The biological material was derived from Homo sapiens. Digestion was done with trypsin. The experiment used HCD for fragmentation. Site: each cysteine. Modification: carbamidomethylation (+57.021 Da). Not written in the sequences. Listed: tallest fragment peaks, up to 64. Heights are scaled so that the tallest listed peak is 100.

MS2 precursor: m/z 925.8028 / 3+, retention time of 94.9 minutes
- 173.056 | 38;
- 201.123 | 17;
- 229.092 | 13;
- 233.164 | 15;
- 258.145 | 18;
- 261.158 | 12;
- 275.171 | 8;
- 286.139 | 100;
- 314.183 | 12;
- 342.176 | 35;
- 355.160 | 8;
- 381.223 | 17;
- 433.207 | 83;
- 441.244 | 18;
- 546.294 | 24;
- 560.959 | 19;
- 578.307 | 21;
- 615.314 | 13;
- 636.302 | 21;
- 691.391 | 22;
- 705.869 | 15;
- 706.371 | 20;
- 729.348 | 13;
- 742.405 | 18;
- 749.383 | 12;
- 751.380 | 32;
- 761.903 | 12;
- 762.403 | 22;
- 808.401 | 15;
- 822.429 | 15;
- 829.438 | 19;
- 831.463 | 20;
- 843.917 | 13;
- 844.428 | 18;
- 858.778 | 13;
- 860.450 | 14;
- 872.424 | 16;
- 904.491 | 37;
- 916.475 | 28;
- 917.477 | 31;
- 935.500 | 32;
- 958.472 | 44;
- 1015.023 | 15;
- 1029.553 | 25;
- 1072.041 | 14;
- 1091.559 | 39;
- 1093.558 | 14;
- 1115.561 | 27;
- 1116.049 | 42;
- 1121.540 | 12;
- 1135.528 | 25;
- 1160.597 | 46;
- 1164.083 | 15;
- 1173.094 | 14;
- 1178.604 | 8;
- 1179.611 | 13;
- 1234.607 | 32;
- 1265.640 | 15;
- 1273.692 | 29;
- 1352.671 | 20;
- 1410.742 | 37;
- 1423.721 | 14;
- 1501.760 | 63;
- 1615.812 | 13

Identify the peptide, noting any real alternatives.
(+43.01)-EIFISNITQANPGIVTCLENHPHK [0.99]

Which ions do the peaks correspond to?
381.22 -> y3 | 1135.53 -> y9 | 1234.61 -> y10 | 1501.76 -> y13 | 751.38 -> y13^2 | 1615.81 -> y14 | 808.40 -> y14^2 | 843.92 -> y15^2 | 958.47 -> y17^2 | 1015.02 -> y18^2 | 1072.04 -> y19^2 | 1115.56 -> y20^2 | 173.06 -> b1 | 286.14 -> b2 | 433.21 -> b3 | 546.29 -> b4 | 860.45 -> b7 | 1160.60 -> b10 | 615.31 -> b5-H2O | 729.35 -> b6-H2O | 258.15 -> a2 | 201.12 -> internal IS | 233.16 -> internal IF-CO | 261.16 -> internal IF